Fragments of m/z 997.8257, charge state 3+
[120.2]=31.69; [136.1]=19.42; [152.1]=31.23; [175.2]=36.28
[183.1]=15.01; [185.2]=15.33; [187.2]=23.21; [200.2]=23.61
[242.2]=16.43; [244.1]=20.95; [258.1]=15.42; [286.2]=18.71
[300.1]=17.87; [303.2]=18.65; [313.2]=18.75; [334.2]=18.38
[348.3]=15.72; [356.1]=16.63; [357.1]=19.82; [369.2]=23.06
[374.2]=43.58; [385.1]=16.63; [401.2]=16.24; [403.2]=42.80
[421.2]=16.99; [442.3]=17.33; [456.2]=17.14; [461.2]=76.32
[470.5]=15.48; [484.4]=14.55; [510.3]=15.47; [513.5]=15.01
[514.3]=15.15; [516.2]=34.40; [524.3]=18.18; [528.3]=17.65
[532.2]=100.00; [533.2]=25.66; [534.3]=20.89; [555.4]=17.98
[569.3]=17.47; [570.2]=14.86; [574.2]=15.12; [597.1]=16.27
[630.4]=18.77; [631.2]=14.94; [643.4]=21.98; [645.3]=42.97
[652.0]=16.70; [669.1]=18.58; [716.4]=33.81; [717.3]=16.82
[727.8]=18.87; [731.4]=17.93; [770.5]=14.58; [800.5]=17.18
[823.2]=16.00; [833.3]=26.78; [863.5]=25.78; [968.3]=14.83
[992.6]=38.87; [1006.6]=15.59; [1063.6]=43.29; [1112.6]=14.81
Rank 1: DAFSLWLNQNVQAAEQLAEM(+15.99)AIASAQR, confident
Mods: oxidation on M20; Calculated monoisotopic mass: 2990.4556 Da; Precursor mass error: -0.1 ppm; Matched intensity: 53%; Backbone bonds with an ion: 14 of 26; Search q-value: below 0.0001; Stretches of unproven order: D1-A2, L5-L7, N8-L17
Fragment assignments:
- y5, 532.2
- y4, 461.2
- y3, 374.2
- y10, 1063.6
- y6, 645.3
- b4-H2O, 403.2
- y9, 992.6
- y1, 175.2
- b5-H2O, 516.2
- y7, 716.4
- F immonium, 120.2
- y2(2+), 152.1
- b7, 833.3
- y8, 863.5
- y5 iso1, 533.2
- b2, 187.2
- y3-NH3, 357.1
- y2-NH3, 286.2
- y2, 303.2
- b3, 334.2
- b4, 421.2
- y3-H2O, 356.1
- y5-H2O, 514.3

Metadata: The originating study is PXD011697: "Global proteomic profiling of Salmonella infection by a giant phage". The origin of the sample is Salmonella phage SPN3US. Recorded for this sample: material: cells; medium: M9CA medium with glucose. The protease used was trypsin. Which instrument? Orbitrap Fusion Lumos. Fragment tolerance: 0.5 m/z.